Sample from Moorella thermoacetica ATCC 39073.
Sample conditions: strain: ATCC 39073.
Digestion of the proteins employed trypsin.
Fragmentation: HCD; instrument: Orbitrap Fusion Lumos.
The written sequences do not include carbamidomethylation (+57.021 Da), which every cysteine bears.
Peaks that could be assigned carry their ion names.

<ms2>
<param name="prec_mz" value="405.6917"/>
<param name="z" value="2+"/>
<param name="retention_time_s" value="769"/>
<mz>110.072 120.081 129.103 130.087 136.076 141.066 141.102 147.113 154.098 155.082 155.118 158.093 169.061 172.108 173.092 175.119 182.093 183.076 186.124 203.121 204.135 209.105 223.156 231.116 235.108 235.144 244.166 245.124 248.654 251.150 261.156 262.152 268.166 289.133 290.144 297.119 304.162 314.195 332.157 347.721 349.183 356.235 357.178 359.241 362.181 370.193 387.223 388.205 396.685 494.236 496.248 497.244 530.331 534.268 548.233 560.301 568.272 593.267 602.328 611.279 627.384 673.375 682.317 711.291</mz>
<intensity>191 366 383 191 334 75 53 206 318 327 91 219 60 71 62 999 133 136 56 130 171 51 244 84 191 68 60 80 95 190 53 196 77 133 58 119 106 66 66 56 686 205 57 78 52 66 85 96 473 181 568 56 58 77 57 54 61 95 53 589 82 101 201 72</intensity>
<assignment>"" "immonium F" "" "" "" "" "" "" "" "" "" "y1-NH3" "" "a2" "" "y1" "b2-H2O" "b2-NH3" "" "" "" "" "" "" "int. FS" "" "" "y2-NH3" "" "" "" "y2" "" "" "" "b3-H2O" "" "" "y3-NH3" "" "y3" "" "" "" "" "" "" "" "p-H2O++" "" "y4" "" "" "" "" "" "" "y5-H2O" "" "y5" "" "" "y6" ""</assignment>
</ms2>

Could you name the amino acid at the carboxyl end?
Arginine, symbol R.

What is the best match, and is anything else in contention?
QADFSSR
Confidence: 0.99

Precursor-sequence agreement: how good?
The theoretical m/z is 405.6907, which gives an error of +2.5 ppm.

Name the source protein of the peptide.
Peptidase S8 and S53, subtilisin, kexin, sedolisin (Moth_2364, Q2RFZ3), residues 254 to 260; the same sequence is also encoded elsewhere (other genes: 1).

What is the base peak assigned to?
You are looking at y1 at m/z 175.119, which corresponds to the last residue (R), charge 1+.